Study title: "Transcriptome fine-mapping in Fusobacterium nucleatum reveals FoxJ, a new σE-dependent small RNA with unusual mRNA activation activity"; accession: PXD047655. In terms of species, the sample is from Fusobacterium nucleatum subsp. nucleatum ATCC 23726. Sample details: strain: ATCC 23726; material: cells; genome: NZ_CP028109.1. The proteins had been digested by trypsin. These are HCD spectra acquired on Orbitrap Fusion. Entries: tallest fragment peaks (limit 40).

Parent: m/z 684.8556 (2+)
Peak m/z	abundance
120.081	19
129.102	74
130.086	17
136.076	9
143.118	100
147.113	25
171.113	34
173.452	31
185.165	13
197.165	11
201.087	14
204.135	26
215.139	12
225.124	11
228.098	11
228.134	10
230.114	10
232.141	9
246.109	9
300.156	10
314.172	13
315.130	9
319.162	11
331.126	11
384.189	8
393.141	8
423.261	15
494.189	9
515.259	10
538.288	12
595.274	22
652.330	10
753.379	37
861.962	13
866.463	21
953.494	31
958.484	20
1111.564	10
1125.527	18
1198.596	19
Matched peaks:
y1+ +K	147.11
y3+ +YI	423.26
y4+ +D	538.29
y5+ +N	652.33
y6+ +T	753.38
y7+ +L	866.46
y8+ +S	953.49
y10+ +GT	1111.56
y11+ +S	1198.60
b2+ +GI	171.11
y1-H2O+	129.10
y1-NH3+	130.09
a2+	143.12
internal LT	215.14
internal SGT-H2O	228.10
internal SGT	246.11
internal TND	331.13
internal NDY	393.14
internal TNDY	494.19
immonium Y	136.08
What it could be:
#1 GISGTSLTNDYIK, 99%
Chemical formula: C59H97N15O22
Share of listed intensity explained: 62%
Protein: Alpha-2-macroglobulin family protein (HMPREF0397_0223, D5RAI8)
Location: 119-131
Measured neutral mass: 1367.697 Da
Order not fixed by the main ion series: G1-I2, G4-T5, Y11-I12